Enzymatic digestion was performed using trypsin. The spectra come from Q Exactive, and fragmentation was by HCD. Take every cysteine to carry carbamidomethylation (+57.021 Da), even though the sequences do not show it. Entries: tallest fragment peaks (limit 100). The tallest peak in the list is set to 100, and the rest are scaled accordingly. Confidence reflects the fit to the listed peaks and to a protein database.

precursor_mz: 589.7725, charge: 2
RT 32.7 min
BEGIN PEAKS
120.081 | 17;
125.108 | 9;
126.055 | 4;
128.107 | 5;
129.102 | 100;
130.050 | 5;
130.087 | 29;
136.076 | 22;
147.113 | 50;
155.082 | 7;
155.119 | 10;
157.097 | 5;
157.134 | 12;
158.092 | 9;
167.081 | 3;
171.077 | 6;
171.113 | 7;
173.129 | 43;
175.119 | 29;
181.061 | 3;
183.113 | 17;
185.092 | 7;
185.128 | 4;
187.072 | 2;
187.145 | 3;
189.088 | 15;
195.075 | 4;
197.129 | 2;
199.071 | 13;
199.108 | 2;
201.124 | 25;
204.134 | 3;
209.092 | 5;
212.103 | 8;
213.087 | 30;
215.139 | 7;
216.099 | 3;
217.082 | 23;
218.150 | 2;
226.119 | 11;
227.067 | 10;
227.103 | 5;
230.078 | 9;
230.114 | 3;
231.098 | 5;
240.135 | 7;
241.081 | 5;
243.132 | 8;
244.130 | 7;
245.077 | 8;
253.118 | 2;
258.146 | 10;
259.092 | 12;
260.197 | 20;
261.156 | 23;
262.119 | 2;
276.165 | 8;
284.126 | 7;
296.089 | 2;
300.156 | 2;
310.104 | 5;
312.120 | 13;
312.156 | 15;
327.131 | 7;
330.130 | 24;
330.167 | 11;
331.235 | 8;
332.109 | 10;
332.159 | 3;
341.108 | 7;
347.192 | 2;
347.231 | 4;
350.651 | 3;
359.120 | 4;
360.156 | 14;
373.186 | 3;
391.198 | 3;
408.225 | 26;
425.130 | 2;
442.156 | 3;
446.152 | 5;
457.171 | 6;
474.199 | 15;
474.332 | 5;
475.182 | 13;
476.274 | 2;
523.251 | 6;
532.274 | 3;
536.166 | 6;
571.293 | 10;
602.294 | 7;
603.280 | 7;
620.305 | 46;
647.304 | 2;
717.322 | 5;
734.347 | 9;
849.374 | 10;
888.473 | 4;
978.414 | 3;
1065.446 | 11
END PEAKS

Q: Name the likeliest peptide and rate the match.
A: LSEDNPDFNK [near certain]

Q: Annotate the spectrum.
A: 120.081: immonium F | 129.102: y1-H2O | 130.087: y1-NH3 | 147.113: y1 | 173.129: a2 | 183.113: b2-H2O | 201.124: b2 | 244.130: y2-NH3 | 261.156: y2 | 312.156: b3-H2O | 327.131: int DNP | 330.167: b3 | 332.109: int SED | 341.108: int EDN-H2O | 359.120: int EDN | 360.156: int PDF | 391.198: y3-NH3 | 408.225: y3 | 442.156: int DNPD | 446.152: int SEDN | 474.199: int NPDF | 523.251: y4 | 602.294: y5-H2O | 603.280: y5-NH3 | 620.305: y5 | 717.322: y6-NH3 | 734.347: y6 | 849.374: y7 | 978.414: y8 | 1065.446: y9

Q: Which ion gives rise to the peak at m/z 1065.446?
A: That peak, m/z 1065.446, is y9: the last 9 residues (SEDNPDFNK), charge 1+.